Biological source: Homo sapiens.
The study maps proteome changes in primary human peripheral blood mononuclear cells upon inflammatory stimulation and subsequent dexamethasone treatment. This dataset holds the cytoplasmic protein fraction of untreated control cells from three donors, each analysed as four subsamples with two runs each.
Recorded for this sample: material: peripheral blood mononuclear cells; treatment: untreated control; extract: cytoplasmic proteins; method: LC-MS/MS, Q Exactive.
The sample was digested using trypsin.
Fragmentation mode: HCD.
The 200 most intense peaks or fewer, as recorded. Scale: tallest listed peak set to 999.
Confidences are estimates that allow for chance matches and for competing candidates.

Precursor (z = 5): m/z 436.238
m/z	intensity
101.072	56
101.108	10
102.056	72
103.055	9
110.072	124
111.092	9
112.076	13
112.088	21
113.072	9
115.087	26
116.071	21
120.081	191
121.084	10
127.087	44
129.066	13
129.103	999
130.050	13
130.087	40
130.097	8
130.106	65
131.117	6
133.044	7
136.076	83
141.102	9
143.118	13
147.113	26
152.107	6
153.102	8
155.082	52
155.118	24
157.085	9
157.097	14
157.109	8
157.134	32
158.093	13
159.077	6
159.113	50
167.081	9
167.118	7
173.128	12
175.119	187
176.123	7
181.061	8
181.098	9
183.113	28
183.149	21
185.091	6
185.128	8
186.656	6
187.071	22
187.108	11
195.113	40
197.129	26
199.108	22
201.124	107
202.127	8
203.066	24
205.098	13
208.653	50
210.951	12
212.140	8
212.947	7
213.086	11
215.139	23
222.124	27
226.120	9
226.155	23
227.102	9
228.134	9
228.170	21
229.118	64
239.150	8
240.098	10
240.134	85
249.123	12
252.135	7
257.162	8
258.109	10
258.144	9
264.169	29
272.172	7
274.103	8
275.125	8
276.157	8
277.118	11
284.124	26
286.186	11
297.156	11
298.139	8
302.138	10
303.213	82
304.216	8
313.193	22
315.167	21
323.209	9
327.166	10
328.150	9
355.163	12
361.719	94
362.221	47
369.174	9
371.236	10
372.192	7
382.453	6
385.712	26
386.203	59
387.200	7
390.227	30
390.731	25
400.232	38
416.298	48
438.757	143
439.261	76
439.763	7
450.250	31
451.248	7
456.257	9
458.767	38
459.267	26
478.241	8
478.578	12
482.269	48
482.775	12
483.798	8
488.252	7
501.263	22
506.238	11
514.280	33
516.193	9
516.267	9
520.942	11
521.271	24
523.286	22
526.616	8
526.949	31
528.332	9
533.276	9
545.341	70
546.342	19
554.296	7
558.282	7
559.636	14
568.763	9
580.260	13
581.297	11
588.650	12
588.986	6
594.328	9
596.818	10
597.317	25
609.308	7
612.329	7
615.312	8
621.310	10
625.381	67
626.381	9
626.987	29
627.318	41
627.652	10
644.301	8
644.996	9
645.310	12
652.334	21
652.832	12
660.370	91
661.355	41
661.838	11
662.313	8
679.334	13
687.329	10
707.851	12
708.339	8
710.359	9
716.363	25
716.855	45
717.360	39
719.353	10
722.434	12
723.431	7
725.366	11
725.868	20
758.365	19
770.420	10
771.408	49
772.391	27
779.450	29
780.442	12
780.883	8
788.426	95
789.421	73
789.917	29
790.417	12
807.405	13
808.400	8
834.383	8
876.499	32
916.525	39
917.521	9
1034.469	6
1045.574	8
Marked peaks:
mz,ion
175.119,y1
303.213,y2
416.298,y3
208.653,y3^2+
545.341,y4
660.370,y5
788.426,y6
916.525,y7
458.767,y7^2+
1045.574,y8
523.286,y8^2+
596.818,y9^2+
725.366,y11^2+
526.616,y12^3+
559.636,y13^3+
588.650,y14^3+
626.987,y15^3+
228.170,b2
501.263,b5
157.109,y1-H2O
158.093,y1-NH3
286.186,y2-NH3
264.169,y4-H2O^2+
770.420,y6-H2O
771.408,y6-NH3
385.712,y6-H2O^2+
386.203,y6-NH3^2+
450.250,y7-NH3^2+
514.280,y8-H2O^2+
652.334,y10-H2O^2+
716.363,y11-H2O^2+
716.855,y11-NH3^2+
141.102,b3-H2O^2+
199.108,b4-NH3^2+
274.103,int. AN(+0.98)S
315.167,int. KAN(+0.98)
533.276,int. KQEF
101.072,Q immonium
101.108,K immonium
102.056,E immonium
112.088,R-NH3 immonium
120.081,F immonium
121.084,F immonium isotope
176.123,y1 isotope
304.216,y2 isotope
459.267,y7^2+ isotope
546.342,y4 isotope
588.986,y14^3+ isotope
627.318,y15^3+ isotope
627.652,y15^3+ 2nd isotope
652.832,y10-H2O^2+ isotope
717.360,y11-NH3^2+ isotope
917.521,y7 isotope
Sequences that fit:
#1 VKAN(+0.98)SVKQEFEKQDELKR (0.65)
#2 VKANSVKQ(+0.98)EFEKQDELKR (0.30)
Too few site-determining ions to place the modification firmly.
Organism: Homo sapiens